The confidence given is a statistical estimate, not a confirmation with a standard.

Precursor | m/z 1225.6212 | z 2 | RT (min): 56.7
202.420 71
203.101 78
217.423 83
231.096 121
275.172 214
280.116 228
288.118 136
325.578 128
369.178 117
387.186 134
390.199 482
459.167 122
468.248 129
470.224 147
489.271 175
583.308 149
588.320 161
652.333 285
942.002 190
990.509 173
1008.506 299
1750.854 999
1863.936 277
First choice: TEGVTVLGDDVEVKNEIYVN(+0.98)GAK, 0.90
Error: +2.2 ppm; Share of listed intensity explained: 74%; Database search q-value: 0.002; From protein: Mannose-1-phosphate guanyltransferase (MPG1, O93827); Location: 322-344; Measured neutral mass: 2449.228 Da; Residues whose order the peaks leave open: T1-E2, T5-V6, G8-K14, N15-I17, G21-K23
Labelled peaks:
203.10	a2
231.10	b2
275.17	y3
288.12	b3
369.18	b4-H2O
387.19	b4
390.20	y4
470.22	b5-H2O
489.27	y5
652.33	y6
990.51	y9-H2O
1008.51	y9
1750.85	y16
1863.94	y17

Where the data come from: Sampled organism(s): Candida albicans. Enzymatic digestion was performed using trypsin. For these measurements the instrument was Q Exactive.